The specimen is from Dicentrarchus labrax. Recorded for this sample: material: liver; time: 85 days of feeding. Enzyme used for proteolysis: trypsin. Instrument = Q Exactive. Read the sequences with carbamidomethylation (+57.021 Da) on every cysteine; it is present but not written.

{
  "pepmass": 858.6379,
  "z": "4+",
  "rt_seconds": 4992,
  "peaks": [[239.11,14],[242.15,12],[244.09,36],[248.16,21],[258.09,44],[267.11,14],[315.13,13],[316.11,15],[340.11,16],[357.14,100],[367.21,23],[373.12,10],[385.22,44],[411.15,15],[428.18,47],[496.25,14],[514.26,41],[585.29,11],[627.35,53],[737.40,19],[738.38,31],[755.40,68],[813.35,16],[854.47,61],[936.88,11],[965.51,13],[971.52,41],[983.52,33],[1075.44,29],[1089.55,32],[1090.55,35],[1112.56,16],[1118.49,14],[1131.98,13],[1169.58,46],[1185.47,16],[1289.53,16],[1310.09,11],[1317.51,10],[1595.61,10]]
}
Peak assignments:
y2	248.16
y3	385.22
y4	514.26
y5	627.35
y6	755.40
y7	854.47
y8	983.52
y9	1112.56
y10	1169.58
y10++	585.29
y23++	1310.09
b3	357.14
b4	428.18
b7	813.35
b10	1185.47
b16++	936.88
b19++	1075.44
b20++	1131.98
b23++	1289.53
y3-H2O	367.21
y4-H2O	496.25
y6-H2O	737.40
y6-NH3	738.38
y8-H2O	965.51
b3-NH3	340.11
b4-NH3	411.15
int. HT	239.11
int. QI	242.15
int. NE	244.09
int. PC	258.09
int. EH	267.11
int. NEA	315.13
int. GEE	316.11
int. PCD	373.12
Ranking:
* (+42.01)-ANEAKPCPCDIGDRMDYGGLGEEVQIEHTK - 0.99
Formula: C142H223N41O52S3
Explained intensity: 87%
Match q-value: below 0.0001
Order taken from the database: A1-E3, K5-C7, P8-D10, I11-D16, Y17-G19, T29-K30